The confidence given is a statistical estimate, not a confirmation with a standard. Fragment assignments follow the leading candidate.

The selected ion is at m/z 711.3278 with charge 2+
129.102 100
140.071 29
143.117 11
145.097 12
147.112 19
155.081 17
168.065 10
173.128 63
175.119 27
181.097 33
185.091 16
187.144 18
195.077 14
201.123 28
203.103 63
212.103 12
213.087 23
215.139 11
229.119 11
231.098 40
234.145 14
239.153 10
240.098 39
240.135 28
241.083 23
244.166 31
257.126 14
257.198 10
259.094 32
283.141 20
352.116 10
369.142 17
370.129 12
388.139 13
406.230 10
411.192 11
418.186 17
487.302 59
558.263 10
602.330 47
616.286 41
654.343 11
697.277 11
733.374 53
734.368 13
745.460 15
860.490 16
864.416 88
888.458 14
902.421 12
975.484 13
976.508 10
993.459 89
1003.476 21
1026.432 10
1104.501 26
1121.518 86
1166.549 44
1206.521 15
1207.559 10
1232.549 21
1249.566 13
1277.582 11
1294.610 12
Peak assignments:
a2	145.097
b2-18	155.081
y1	175.119
b3-18	283.141
y4	487.302
b5	558.263
y5	602.330
y10-18^2	616.286
y6	733.374
y7	864.416
y8	993.459
y9-17	1104.501
y9	1121.518
y10-17	1232.549
y10	1249.566
Ranked matches:
* ATQQEMMDAQLR, 99%
Chemical formula: C56H96N18O21S2 | Calculated mass: 1420.6439 Da | Precursor mass error: -2.0 ppm | Bonds covered: 8 of 11 | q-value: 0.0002 | Protein: NADH dehydrogenase [ubiquinone] 1 beta subcomplex subunit 7 (NDUFB7, P17568) | Protein's organism: Homo sapiens | Measured neutral mass: 1420.641 Da | Cleavage: one end was not made by the enzyme

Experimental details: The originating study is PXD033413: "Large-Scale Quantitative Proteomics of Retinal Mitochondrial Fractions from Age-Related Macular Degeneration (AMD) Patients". Source organism: Homo sapiens. The sample: material: retinal pigment epithelium, organelle-enriched fraction; clinical group: early AMD (Minnesota Grading System stage 2). The proteins underwent trypsin digestion. For these measurements the instrument was Orbitrap Fusion Lumos.